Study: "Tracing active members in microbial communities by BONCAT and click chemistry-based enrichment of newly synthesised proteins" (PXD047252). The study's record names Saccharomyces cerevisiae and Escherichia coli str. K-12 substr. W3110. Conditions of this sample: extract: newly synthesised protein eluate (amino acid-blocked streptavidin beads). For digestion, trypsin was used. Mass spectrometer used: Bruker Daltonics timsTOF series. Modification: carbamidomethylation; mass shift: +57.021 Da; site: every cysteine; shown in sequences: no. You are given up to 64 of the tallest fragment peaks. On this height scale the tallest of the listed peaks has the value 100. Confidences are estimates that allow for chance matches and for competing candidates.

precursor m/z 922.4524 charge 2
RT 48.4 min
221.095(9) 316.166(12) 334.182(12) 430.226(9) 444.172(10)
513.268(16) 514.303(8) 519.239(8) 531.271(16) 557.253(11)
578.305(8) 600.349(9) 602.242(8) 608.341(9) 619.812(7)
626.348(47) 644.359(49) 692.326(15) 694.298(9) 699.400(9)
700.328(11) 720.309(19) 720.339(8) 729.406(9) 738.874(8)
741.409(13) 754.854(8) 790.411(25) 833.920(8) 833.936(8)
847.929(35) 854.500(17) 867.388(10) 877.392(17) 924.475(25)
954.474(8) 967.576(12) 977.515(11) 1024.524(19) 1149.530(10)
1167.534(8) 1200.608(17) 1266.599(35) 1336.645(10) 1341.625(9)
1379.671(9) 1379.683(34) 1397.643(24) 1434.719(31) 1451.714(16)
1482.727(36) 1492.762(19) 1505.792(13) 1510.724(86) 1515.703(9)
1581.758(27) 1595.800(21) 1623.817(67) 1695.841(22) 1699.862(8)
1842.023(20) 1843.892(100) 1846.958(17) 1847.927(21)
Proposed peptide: IGEQEYFDKGVLMIAM 99%
Mods: none | Formula: C83H130N18O25S2 | Calculated monoisotopic mass: 1842.8896 Da | Precursor error: +0.4 ppm | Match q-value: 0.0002 | Observed mass: 1842.890 Da | Cleavage: one end was not made by the enzyme
Fragment matches:
  221.095 y2
  316.166 y3-H2O
  334.182 y3
  444.172 int GEQE
  557.253 b5
  578.305 y5
  700.328 y12-NH3(2+)
  847.929 b15(2+)
  867.388 b7
  977.515 y9
  1149.530 b10-H2O
  1167.534 b10
  1266.599 b11
  1379.683 b12
  1482.727 a13
  1510.724 b13
  1623.817 b14
  1843.892 precursor